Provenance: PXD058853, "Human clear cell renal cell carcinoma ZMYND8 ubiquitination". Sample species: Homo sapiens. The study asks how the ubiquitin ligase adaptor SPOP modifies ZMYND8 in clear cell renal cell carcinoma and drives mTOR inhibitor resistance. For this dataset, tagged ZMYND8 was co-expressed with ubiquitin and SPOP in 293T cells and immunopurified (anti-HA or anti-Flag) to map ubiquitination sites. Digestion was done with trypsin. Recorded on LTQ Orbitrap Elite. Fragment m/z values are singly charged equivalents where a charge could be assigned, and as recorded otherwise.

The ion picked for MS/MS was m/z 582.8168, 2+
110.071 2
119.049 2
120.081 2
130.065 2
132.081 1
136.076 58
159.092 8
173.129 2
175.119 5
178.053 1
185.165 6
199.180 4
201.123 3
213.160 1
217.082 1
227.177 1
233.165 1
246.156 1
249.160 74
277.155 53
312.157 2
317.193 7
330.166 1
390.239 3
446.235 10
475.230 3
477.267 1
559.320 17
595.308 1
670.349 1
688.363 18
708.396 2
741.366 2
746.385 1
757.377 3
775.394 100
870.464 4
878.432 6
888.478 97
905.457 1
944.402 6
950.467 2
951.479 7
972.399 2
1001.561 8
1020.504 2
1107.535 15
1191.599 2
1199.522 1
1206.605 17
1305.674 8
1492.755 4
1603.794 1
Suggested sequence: YLISELEAAR - 99%
Mods: none | Chemical formula: C52H85N13O17 | Monoisotopic mass: 1163.6186 Da | Mass error: +0.4 ppm | Explained intensity: 81% | Bond coverage: 9 of 9 | Source protein: Protein FAM98A (FAM98A, Q8NCA5) | Taxon: Homo sapiens | Precursor neutral mass: 1163.619 Da | Termini: one end was not made by the enzyme | Residues whose order the peaks leave open: none
Interpreted peaks: 775.394 y7, 888.478 y8, 249.160 a2, 136.076 imm Y, 277.155 b2, 688.363 y6, 559.320 y5, 446.235 y4, 1001.561 y9, 317.193 y3, 175.119 y1, 199.180 internal-LI-CO, 870.464 y8-H2O, 201.123 internal-IS, 757.377 y7-H2O, 390.239 b3, 173.129 internal-IS-CO, 312.157 internal-ISE-H2O, 670.349 y6-H2O, 246.156 y2, 227.177 internal-LI, 330.166 internal-ISE, 217.082 internal-SE, 477.267 b4